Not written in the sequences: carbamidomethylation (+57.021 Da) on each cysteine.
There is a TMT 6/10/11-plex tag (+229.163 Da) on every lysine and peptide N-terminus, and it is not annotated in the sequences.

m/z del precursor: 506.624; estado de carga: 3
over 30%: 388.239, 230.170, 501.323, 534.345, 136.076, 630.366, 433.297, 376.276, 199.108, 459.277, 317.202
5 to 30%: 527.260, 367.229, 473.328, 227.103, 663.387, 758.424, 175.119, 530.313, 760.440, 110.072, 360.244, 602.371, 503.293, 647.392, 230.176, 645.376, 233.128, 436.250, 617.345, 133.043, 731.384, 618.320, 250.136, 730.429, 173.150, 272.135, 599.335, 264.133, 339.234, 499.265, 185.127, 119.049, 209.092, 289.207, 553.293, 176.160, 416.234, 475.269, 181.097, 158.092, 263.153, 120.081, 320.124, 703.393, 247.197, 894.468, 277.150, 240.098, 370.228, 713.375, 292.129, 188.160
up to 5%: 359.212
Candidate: SALEQPETGK - confident
PTMs: only the fixed ones
Chemical formula: C60[13C]8H114N14[15N]2O22
Monoisotopic mass: 1516.8503 Da
Bond coverage: 9 of 9
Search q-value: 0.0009
From protein: Zinc finger CCCH domain-containing protein 4 (ZC3H4, Q9UPT8)
Residues: 1194-1203
Order not shown by the fragments: none
Matched peaks: 185.127 int AL; 199.108 int PE-CO; 209.092 int PE-H2O; 227.103 int PE; 230.170 intact tag; 289.207 a1; 317.202 b1; 360.244 a2; 370.228 b2-H2O; 376.276 y1; 388.239 b2; 433.297 y2; 473.328 a3; 501.323 b3; 534.345 y3; 602.371 a4; 630.366 b4; 645.376 y4-H2O; 663.387 y4; 730.429 a5; 758.424 b5; 760.440 y5

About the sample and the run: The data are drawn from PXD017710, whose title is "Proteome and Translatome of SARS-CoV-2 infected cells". The sample was prepared from Homo sapiens. Recorded for this sample: run type: fraction series; material: cells; fraction: 3. Protein cleavage by trypsin. Mass spectrometer Q Exactive HF, fragmentation HCD.